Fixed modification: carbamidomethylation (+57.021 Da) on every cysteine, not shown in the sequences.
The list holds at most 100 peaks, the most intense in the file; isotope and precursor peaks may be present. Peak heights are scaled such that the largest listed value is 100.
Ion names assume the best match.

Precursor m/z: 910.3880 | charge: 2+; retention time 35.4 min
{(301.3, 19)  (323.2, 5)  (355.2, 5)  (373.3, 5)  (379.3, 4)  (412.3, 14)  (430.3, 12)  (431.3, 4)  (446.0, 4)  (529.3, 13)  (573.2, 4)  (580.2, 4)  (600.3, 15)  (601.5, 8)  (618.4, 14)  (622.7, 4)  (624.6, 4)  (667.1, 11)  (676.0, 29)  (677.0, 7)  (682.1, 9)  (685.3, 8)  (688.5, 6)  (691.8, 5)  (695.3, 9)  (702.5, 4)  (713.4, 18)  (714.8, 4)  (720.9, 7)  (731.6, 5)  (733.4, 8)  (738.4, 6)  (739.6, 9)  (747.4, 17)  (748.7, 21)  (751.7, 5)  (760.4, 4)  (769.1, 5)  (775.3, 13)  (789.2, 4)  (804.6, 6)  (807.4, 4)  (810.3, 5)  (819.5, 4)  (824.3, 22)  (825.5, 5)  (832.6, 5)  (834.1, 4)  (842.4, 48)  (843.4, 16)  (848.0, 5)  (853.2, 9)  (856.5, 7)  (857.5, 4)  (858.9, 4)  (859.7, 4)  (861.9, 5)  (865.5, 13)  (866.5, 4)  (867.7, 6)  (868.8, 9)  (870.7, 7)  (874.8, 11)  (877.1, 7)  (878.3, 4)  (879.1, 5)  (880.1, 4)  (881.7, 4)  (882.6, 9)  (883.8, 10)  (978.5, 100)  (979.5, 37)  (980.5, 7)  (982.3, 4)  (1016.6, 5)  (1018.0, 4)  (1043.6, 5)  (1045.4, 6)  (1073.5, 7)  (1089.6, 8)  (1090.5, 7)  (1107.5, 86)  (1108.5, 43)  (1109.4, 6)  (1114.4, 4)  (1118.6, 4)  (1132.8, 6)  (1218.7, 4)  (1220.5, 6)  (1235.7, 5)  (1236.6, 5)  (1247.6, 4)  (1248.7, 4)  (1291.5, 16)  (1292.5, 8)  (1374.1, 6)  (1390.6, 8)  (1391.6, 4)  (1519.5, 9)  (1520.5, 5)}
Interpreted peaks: y4 (430.3); y7 +EGP (713.4); y8 +E (842.4); b5 (682.1); b6 +Q (810.3); b8 +PA (978.5); b9 +E (1107.5); b10 +E (1236.6); b12 +GP (1390.6); y4-H2O (412.3); y7-H2O (695.3); y8-H2O (824.3); b9-H2O (1089.6); y4 M+1 (431.3); y8 M+1 (843.4); b8 M+1 (979.5); b9 M+1 (1108.5); b12 M+1 (1391.6)
What it could be:
  M[+15.9949]EEEM[+15.9949]QPAEEGPSVPK 0.85
Modifications: oxidation on M1 and oxidation on M5
Calculated mass: 1818.7652 Da
Precursor mass error: -2.1 ppm
Bonds covered: 6 of 15
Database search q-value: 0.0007
Protein match: BEN domain-containing protein 4 (BEND4, Q6ZU67)
Location: 1-16
Taxon: Homo sapiens
Observed mass: 1818.761 Da
Residues whose order the peaks leave open: M1-M5, P7-A8, G11-P12, S13-K16

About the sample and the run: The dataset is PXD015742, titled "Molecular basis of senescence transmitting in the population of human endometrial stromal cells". The sample is from Homo sapiens. Experimental condition: strain: endometrial stromal cells from menstrual blood; material: conditioned medium (secretome); treatment: untreated (young control); medium: serum-free DMEM/F12, 16 h conditioning. Digested with trypsin. Run on LTQ Orbitrap Velos. Expect fragment mass errors of up to 0.5 m/z.